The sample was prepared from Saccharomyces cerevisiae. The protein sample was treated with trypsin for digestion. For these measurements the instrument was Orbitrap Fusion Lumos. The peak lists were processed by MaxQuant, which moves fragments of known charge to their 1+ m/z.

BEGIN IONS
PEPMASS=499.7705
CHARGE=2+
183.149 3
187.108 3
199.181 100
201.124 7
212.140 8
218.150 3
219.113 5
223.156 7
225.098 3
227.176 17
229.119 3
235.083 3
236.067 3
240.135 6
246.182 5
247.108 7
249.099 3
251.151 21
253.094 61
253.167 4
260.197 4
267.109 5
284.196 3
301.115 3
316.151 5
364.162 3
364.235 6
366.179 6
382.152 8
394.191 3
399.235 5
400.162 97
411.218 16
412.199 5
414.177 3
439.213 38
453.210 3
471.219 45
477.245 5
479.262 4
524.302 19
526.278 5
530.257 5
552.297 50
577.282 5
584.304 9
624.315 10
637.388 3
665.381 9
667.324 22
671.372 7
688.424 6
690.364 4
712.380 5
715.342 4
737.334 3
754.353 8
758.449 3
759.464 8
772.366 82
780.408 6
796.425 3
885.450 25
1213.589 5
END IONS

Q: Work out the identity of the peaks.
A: 199.181: a2, 227.176: b2, 284.196: b3, 316.151: y3-H2O, 364.235: int. LHL, 366.179: int. HLD, 439.213: int. GMLH, 453.210: y4-H2O, 471.219: y4, 479.262: int. LHLD, 584.304: y5, 637.388: a6, 665.381: b6, 715.342: y6, 754.353: y7-H2O, 772.366: y7, 885.450: y8

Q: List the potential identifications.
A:
  IIGMLHLDS: near certain, 98%

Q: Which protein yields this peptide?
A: Pumilio homology domain family member 4 (PUF4, P25339), residues 880 to 888.

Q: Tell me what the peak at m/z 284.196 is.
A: m/z 284.196 is identified as b3, representing the first 3 residues (IIG), charge 1+.